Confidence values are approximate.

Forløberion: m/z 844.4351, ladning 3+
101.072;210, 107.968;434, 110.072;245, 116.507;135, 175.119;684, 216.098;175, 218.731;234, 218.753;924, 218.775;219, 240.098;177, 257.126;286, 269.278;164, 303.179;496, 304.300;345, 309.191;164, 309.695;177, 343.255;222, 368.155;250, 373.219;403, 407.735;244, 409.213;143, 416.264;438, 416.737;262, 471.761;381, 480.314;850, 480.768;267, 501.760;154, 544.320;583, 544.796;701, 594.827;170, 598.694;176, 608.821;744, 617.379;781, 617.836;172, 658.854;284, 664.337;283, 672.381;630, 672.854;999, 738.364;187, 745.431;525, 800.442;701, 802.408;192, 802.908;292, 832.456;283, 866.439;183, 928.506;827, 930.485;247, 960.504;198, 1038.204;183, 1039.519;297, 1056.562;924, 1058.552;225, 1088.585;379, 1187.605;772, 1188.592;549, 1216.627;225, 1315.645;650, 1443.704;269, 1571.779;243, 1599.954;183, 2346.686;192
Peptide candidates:
1. [TMT6plex]-LHHQSQQQQMQQQQQLQR: high
Modified residues: a TMT 6/10/11-plex tag on the N-terminus
Intensity explained: 75%
Protein match: Mediator of RNA polymerase II transcription subunit 15 (Med15, A6JSK4)
Organism: Rattus norvegicus
Precursor neutral mass: 2530.283 Da
Assignments:
175.119,y1
303.179,y2
416.264,y3
544.320,y4
672.381,y5
800.442,y6
928.506,y7
1056.562,y8
1187.605,y9
1315.645,y10
1443.704,y11
1571.779,y12
343.255,b1
480.314,b2
617.379,b3
309.191,b3++
745.431,b4
373.219,b4++
832.456,b5
416.737,b5++
960.504,b6
480.768,b6++
1088.585,b7
544.796,b7++
1216.627,b8
608.821,b8++
672.854,b9++
738.364,b10++
802.408,b11++
866.439,b12++
1039.519,y8-NH3
407.735,b5-H2O++
471.761,b6-H2O++
664.337,b9-NH3++
216.098,internal QS
257.126,internal QQ
101.072,Imm-Q
110.072,Imm-H
802.908,b11++ isotope

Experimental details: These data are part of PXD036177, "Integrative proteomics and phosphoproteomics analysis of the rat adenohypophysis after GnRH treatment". Organism(s): Rattus norvegicus. Recorded for this sample: material: adenohypophysis; multiplexed conditions: negative control and GnRH (gonadorelin) treated. The digesting enzyme was trypsin. Instrument: Q Exactive HF (fragmentation by HCD).